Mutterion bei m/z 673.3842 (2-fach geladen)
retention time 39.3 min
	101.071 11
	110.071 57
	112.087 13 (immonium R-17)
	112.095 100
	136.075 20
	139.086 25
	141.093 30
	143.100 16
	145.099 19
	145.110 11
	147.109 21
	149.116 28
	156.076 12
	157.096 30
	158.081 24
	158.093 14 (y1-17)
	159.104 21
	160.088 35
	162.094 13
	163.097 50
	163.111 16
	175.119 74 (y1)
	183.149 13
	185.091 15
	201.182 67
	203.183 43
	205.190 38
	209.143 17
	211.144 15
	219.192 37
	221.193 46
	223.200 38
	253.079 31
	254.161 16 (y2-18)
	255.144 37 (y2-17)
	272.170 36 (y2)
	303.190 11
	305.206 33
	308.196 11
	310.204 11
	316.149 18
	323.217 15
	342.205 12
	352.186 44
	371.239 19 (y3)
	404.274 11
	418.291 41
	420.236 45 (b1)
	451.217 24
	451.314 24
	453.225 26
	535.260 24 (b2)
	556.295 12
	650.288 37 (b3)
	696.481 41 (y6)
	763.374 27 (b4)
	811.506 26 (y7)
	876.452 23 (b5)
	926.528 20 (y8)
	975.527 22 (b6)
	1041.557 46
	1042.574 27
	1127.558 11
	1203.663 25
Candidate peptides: {"[iTRAQ8plex]-DN[Deamidated]DLIVVPR": "99%"}
Molecular formula: C52[13C]7H100N15[15N]O19 | Monoisotopic mass: 1344.7556 Da | Protein match: Ras suppressor protein 1 (C7M84_008395, A0A423T9Q5) | Precursor neutral mass: 1344.754 Da | Residues the ladder does not order: none

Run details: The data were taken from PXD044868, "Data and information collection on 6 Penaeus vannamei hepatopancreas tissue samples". The sample was obtained from Penaeus vannamei. Hepatopancreas protein extraction, iTRAQ labelling of pooled subgroups (3 per group), LC-MS/MS on a Q Exactive HF. The sample: material: hepatopancreas; treatment: white spot syndrome virus infection; time: 12 h post infection. The digesting enzyme was trypsin. Data acquired on Q Exactive HF.